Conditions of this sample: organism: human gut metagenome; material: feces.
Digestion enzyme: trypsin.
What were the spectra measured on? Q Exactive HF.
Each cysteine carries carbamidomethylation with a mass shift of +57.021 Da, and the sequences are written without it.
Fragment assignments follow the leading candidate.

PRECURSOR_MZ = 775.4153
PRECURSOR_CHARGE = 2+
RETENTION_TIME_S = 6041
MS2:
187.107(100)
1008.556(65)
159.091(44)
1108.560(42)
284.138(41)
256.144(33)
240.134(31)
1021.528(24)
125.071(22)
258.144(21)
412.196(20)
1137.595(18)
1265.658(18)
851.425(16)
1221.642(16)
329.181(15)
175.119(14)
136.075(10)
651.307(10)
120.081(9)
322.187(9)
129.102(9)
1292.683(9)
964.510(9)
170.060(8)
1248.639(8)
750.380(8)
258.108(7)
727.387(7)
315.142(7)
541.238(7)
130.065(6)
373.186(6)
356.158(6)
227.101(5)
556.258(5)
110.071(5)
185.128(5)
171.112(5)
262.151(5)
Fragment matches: 120.081 = Imm-F, 175.119 = y(1), 240.134 = b(3)-H2O, 258.144 = b(3), 322.187 = y(2), 329.181 = b(4), 651.307 = y(5), 750.380 = y(6), 851.425 = y(7), 964.510 = y(8), 1021.528 = y(9), 1108.560 = y(10), 1221.642 = y(11), 1292.683 = y(12)
Proposed sequence: ASVALSGLTVAEEFR - firm, 99%
Modified residues: none; Chemical formula: C68H112N18O23; Mass error: +0.8 ppm; Explained intensity: 33%; Cleavages seen: 10 of 14; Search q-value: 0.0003